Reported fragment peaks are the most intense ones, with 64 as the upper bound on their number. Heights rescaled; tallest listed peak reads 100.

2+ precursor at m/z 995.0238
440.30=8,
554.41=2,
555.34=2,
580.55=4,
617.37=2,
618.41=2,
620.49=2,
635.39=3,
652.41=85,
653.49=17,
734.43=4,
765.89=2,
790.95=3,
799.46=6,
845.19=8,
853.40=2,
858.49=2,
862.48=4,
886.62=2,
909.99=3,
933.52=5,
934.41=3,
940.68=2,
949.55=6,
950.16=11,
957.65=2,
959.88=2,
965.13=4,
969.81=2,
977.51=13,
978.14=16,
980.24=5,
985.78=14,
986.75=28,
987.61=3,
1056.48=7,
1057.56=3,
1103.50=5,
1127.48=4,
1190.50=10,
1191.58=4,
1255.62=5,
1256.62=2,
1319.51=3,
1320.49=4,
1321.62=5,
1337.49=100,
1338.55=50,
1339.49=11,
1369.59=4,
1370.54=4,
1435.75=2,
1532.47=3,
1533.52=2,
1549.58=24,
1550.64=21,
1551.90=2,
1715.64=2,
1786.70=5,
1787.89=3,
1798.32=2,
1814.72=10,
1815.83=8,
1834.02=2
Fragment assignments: {"y5": 734.43, "y6": 862.48, "y7": 933.52, "y9": 1103.50, "y10": 1190.50, "y11": 1337.49, "y13": 1549.58, "y15++": 909.99, "b4": 440.30, "b6": 652.41, "b7": 799.46, "b8": 886.62, "b10": 1056.48, "b11": 1127.48, "b12": 1255.62, "b13": 1369.59, "b15": 1715.64, "b16": 1814.72, "y11-H2O": 1319.51, "y11-NH3": 1320.49, "y12-NH3": 1435.75, "b6-NH3": 635.39, "b6 isotope": 653.49, "y7 isotope": 934.41, "b10 isotope": 1057.56, "y10 isotope": 1191.58, "b12 isotope": 1256.62, "y11 isotope": 1338.55, "b13 isotope": 1370.54, "y13 isotope": 1550.64, "b16 isotope": 1815.83}
Call: GLLRPDFSVAAQNC(+57.02)WVR (firm, 99%)
PTMs: carbamidomethylation on C14; Chemical formula: C88H137N27O24S; Calculated monoisotopic mass: 1988.0050 Da; Error: +14.1 ppm; Bonds covered: 11 of 16; Protein match: Os01g0841600 protein (Os01g0841600, Q8LR75); Protein positions: 55-71; Species: Oryza sativa; Precursor neutral mass: 1988.033 Da

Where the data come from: The sample derives from Oryza sativa. Shotgun proteogenomics of undifferentiated cultured rice cells to build a proteome database that maps peptides to the rice genome and finds novel gene features. Tryptic digests were analysed unfractionated or after strong cation exchange or isoelectric focusing fractionation. The digest was prepared with trypsin. The instrument was LTQ Orbitrap. Fragments were measured at unit resolution, so match them within 0.5 m/z.